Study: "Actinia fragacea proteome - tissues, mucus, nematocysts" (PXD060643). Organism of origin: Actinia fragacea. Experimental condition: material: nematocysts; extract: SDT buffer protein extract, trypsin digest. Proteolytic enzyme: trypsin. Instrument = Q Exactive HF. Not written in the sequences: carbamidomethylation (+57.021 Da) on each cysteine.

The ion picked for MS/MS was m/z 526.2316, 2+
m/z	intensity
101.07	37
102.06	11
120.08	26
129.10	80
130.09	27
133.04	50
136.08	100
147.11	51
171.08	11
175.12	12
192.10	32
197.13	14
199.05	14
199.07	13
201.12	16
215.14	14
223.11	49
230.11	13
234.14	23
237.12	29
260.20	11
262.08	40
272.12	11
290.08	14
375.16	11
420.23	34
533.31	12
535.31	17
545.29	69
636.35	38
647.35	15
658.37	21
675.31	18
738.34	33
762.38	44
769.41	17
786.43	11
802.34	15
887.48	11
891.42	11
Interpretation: CEDNICIK
Certainty: secure, 99%
Elemental formula: C41H70N12O16S2 | Calculated mass: 1050.4474 Da | Cleavages seen: 7 of 7 | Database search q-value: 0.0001 | From protein: Adhesive plaque matrix protein 2-like (LOC116300819, A0A6P8IG08) | Position in protein: 534-541 | Measured neutral mass: 1050.449 Da | Stretches of unproven order: none
Fragment matches: 102.06 is imm E | 129.10 is y1-H2O+ | 130.09 is y1-NH3+ | 133.04 is a1+ | 147.11 is y1+ | 260.20 is y2+ | 262.08 is a2+ | 290.08 is b2+ | 420.23 is y3+ | 533.31 is y4+ | 647.35 is y5+ | 762.38 is y6+ | 891.42 is y7+
Probable co-eluting peptide: YTQLPTEAK, 2+, precursor 525.78. Ions: 545.29 is y5+ | 658.37 is y6+ | 786.43 is y7+ | 887.48 is y8+